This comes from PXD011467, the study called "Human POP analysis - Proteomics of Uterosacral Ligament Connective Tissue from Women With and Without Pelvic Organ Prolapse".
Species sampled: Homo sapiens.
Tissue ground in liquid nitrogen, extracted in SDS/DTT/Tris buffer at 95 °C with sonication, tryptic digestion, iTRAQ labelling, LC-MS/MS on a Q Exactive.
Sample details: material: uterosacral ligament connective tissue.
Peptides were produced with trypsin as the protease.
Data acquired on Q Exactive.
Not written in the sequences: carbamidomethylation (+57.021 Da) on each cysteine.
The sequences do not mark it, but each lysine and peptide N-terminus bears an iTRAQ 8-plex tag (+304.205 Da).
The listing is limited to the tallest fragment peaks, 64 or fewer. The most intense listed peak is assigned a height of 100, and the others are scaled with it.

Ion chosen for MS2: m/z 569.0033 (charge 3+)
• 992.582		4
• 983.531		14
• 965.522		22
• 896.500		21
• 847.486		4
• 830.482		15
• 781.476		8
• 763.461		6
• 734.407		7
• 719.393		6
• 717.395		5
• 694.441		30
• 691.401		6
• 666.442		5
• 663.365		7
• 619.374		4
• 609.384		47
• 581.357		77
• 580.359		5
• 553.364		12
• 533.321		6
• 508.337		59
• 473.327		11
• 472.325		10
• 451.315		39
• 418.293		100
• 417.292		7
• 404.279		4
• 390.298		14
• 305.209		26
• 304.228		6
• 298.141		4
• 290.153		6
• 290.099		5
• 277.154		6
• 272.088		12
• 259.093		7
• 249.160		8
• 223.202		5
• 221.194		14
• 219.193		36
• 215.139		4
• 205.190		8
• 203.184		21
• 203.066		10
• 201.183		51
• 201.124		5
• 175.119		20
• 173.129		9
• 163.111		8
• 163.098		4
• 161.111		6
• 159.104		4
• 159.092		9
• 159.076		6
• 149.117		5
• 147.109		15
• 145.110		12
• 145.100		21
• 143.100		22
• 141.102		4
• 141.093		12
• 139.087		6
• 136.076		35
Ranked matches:
1. IYLSDSLTGK (almost certain)
PTMs: only the fixed ones
Molecular formula: C63[13C]14H129N17[15N]2O23
Calculated mass: 1703.9919 Da
Share of listed intensity explained: 59%
Protein's organism: Homo sapiens
Stretches of unproven order: none
Fragment matches:
- 418.293: b1+
- 581.357: b2+
- 508.337: y2+
- 609.384: y3+
- 451.315: y1+
- 136.076: immonium Y
- 694.441: b3+
- 305.209: tag ion
- 965.522: b6-H2O+
- 896.500: b5+
- 390.298: a1+
- 983.531: b6+
- 553.364: a2+
- 272.088: SDS-H2O internal
- 203.066: SD internal
- 173.129: LS-CO internal
- 249.160: YL-CO internal
- 781.476: b4+
- 763.461: b4-H2O+
- 159.076: TG internal
- 277.154: YL internal
- 666.442: a3+
- 201.124: LS internal
- 290.099: SDS internal
- 215.139: LT internal